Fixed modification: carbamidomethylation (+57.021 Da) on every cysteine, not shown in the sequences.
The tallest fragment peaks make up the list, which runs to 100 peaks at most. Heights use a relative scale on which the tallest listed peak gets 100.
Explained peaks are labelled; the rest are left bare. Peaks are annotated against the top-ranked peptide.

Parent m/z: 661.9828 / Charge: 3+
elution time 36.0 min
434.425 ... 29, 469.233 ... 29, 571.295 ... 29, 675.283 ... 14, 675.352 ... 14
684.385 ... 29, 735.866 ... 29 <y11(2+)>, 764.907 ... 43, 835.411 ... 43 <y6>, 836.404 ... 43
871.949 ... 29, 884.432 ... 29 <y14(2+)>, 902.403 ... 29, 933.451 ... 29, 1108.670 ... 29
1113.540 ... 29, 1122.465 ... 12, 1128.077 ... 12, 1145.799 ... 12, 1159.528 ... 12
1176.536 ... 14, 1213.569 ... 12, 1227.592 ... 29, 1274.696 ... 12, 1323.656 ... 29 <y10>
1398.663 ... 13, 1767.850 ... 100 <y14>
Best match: DTPAEFPLFMHFEQFK
Posterior probability: 90%
PTMs: none; Formula: C95H130N20O25S; Bond coverage: 4 of 15; Neutral mass: 1982.927 Da; Stretches of unproven order: D1-T2, P3-E5, P7-M10, H11-K16

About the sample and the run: The sample: organism: Schwanniomyces etchellsii; strain: CECT 11406; material: yeast cells. Enzyme: trypsin. The instrument used was TripleTOF 6600+.